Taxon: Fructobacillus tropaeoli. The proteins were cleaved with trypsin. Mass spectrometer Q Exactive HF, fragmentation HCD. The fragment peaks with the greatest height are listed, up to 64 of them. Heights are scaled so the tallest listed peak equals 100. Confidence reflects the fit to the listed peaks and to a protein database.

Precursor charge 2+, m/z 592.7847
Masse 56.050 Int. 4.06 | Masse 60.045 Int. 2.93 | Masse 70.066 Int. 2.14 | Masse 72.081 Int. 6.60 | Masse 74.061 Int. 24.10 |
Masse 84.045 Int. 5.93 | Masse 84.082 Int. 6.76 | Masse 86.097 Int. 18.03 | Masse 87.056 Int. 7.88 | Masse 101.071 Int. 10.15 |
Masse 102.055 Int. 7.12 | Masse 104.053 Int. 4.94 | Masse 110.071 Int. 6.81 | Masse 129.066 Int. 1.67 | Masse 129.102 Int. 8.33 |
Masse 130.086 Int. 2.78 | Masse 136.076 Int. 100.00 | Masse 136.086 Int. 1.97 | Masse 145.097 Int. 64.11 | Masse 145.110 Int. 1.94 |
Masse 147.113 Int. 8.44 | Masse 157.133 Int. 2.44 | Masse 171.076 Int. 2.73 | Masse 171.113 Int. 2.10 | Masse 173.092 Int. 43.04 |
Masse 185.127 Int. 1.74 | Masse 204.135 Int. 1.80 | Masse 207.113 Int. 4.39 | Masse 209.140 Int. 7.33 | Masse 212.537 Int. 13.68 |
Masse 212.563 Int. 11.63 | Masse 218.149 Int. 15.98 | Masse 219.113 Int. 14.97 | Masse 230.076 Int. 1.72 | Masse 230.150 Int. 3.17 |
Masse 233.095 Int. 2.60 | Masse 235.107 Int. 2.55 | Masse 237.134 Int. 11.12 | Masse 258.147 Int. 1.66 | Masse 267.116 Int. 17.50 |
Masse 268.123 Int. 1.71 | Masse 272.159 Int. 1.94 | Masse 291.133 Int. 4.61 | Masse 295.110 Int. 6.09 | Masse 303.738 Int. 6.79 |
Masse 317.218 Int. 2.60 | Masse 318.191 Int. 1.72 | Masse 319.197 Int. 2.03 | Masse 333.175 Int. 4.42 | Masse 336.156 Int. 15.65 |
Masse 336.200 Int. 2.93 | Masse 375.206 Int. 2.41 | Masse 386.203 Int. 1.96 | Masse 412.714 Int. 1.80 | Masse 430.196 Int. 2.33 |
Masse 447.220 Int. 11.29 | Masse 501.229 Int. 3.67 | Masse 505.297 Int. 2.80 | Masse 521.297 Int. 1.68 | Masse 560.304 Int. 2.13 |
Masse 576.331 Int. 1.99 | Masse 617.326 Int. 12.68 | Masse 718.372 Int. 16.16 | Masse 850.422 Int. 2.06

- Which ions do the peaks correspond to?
    74.061 a1
  84.082 immonium K-NH3
  86.097 immonium L/I
  87.056 immonium N
  104.053 immonium M
  129.102 y1-H2O
  130.086 y1-NH3
  136.076 immonium Y
  145.097 a2
  147.113 y1
  171.113 int GI
  173.092 b2
  207.113 int AY-CO
  218.149 y2
  230.076 int ND
  233.095 int MT
  235.107 int AY
  267.116 int YM-CO
  272.159 int TGI
  295.110 int YM
  333.175 y3
  336.156 b3
  386.203 int TGIN
  430.196 y4-NH3
  447.220 y4
  560.304 y5
  617.326 y6
  718.372 y7

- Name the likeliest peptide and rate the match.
  TAYMTGINDAK (confidence 0.99)

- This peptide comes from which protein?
  3-hydroxyacyl-[acyl-carrier-protein] dehydratase FabZ (fabZ, A0A3F3H1A5), residues 84 to 94.

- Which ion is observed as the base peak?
  m/z 136.076, ion immonium Y, the immonium ion of tyrosine.

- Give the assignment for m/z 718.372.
  The peak at m/z 718.372 is the ion y7, which here means the last 7 residues (TGINDAK), charge 1+.